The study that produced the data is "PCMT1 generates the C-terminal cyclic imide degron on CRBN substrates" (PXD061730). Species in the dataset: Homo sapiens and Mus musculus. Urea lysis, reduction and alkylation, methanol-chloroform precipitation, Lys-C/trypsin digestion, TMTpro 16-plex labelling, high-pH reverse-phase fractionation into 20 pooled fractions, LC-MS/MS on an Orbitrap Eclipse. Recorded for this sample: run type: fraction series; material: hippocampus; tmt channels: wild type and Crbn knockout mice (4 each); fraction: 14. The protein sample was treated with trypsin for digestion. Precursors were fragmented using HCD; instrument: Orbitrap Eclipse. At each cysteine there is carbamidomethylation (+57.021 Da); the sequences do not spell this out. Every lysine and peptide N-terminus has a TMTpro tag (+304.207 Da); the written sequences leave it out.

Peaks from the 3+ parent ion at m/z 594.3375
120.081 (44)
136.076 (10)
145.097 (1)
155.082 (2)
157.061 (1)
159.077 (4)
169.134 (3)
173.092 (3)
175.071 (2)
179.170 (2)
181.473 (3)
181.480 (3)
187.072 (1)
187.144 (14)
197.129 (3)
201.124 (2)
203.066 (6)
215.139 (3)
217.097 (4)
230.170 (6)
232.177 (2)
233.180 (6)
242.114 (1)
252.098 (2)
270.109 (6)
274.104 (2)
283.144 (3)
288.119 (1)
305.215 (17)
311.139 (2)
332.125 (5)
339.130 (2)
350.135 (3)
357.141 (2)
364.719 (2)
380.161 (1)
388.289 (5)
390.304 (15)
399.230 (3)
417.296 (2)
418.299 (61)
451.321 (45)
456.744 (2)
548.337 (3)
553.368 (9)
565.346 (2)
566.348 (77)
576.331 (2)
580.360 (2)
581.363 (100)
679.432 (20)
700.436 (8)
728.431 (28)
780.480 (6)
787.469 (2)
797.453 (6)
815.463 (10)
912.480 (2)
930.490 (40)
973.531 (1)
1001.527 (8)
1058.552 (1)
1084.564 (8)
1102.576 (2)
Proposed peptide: LYFSDATLDK (near certain)
Calculated monoisotopic mass: 1779.9904 Da
Matched intensity: 90%
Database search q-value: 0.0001
Precursor neutral mass: 1779.991 Da
Stretches of unproven order: none
Assignments:
* 451.321 = y1
* 566.348 = y2
* 679.432 = y3
* 780.480 = y4
* 418.299 = b1
* 581.363 = b2
* 728.431 = b3
* 815.463 = b4
* 930.490 = b5
* 1001.527 = b6
* 1102.576 = b7
* 548.337 = y2-H2O
* 797.453 = b4-H2O
* 912.480 = b5-H2O
* 1084.564 = b7-H2O
* 390.304 = a1
* 553.368 = a2
* 700.436 = a3
* 787.469 = a4
* 973.531 = a6
* 145.097 = internal-AT-CO
* 155.082 = internal-AT-H2O
* 159.077 = internal-DA-CO
* 173.092 = internal-AT
* 175.071 = internal-SD-CO
* 187.072 = internal-DA
* 187.144 = internal-TL-CO
* 197.129 = internal-TL-H2O
* 203.066 = internal-SD
* 215.139 = internal-TL
* 270.109 = internal-DAT-H2O
* 274.104 = internal-SDA
* 283.144 = internal-YF-CO
* 288.119 = internal-DAT
* 311.139 = internal-YF
* 332.125 = internal-FSD-H2O
* 350.135 = internal-FSD
* 120.081 = F immonium
* 136.076 = Y immonium
* 305.215 = whole tag